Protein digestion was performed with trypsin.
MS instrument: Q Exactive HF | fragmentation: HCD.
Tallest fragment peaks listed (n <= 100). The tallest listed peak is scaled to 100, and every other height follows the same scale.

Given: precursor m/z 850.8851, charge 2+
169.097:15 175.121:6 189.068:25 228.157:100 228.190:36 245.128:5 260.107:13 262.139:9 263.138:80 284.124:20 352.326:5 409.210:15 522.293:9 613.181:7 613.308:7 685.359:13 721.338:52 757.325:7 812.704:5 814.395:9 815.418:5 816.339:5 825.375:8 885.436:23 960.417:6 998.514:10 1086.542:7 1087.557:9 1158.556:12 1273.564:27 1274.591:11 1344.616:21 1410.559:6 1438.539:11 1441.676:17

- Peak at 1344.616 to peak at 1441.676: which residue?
  Difference 97.060, in line with proline (P) (residue mass 97.053).

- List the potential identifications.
    MGAPADC[Carbamidomethyl]LAEYLFDK - 99%

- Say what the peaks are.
  721.338 (y12^2); 1273.564 (y10); 189.068 (b2); 885.436 (y7); 1344.616 (y11); 284.124 (int PAD); 1441.676 (y12); 409.210 (y3); 169.097 (int AP); 260.107 (b3); 685.359 (y5); 1158.556 (y9); 998.514 (y8); 262.139 (y2); 522.293 (y4); 814.395 (y6); 816.339 (b8)

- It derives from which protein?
  Ferritin (F6TX31), residues 162 to 176.

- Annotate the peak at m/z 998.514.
  m/z 998.514 corresponds to y8, i.e. the last 8 residues (LAEYLFDK), charge 1+.

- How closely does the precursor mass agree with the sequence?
  The expected m/z is 850.8866, making the error -1.7 ppm.